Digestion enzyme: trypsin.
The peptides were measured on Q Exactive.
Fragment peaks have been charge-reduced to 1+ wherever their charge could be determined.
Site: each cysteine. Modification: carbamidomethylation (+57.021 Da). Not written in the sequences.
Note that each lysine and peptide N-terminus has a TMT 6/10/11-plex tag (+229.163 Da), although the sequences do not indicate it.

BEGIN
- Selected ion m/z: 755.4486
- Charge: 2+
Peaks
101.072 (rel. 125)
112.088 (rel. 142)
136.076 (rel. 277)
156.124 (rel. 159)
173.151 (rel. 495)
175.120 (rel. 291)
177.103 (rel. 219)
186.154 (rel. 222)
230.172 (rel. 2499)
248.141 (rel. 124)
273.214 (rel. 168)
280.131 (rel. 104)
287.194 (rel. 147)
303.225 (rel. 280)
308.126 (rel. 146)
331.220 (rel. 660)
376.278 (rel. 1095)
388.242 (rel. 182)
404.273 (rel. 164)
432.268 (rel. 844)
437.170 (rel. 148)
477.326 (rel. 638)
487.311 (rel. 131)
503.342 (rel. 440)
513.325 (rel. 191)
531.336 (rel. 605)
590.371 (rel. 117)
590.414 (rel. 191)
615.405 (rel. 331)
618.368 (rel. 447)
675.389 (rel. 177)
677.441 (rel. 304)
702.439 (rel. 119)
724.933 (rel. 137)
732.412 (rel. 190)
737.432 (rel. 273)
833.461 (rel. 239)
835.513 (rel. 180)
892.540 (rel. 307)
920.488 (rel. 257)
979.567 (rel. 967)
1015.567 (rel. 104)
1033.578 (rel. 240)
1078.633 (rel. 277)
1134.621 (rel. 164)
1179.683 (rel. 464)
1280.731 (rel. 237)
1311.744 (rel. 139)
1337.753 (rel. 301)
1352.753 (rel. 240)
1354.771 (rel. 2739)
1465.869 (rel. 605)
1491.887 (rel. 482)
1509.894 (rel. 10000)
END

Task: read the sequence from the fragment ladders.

The precursor at m/z 755.4486 with charge 2+ has a neutral mass of 1508.883 Da.

y series | from C-terminus | start H2O + H+ (19.018):
y1 376.278: +357.260 = K(+229.16)
y2 477.326: +101.048 = T
y3 590.414: +113.088 = L/I
y4 677.441: +87.027 = S
y6 835.513: +158.072 = possibly A + S, or G + T (order not shown)
y7 892.540: +57.027 = G
y8 979.567: +87.027 = S
y9 1078.633: +99.066 = V
y10 1179.683: +101.050 = T
From the final y ion to the full peptide (MH+): 330.21 = T with the terminal +229.16

The b-ion series, read from the N-terminus, with a start of 1.007 (one proton):
b1 331.220: +330.213 = T with the terminal +229.16
b2 432.268: +101.048 = T
b3 531.336: +99.068 = V
b4 618.368: +87.032 = S
b5 675.389: +57.021 = G
b6 732.412: +57.023 = G
b7 833.461: +101.049 = T
b8 920.488: +87.027 = S
b9 1033.578: +113.090 = L/I
b10 1134.621: +101.043 = T
Delta mass, final b ion to full peptide (MH+ minus water): 357.26 = K(+229.16)

It matches TTVSGGTSITK, which is 1508.882 Da by calculation. The ladders do not distinguish L from I.

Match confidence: near certain
Peak labels:
ion	m/z
y1 +K	376.278
y2 +T	477.326
y3 +I	590.414
y4 +S	677.441
y6 +GT	835.513
y7 +G	892.540
y8 +S	979.567
y9 +V	1078.633
y10 +T	1179.683
b1 +T	331.220
b2 +T	432.268
b3 +V	531.336
b4 +S	618.368
b5 +G	675.389
b6 +G	732.412
b7 +T	833.461
b8 +S	920.488
b9 +I	1033.578
b10 +T	1134.621
b3-H2O	513.325
b9-H2O	1015.567
a1	303.225
a2	404.273
a3	503.342
a4	590.371
precursor	1509.894
cleaved tag	230.172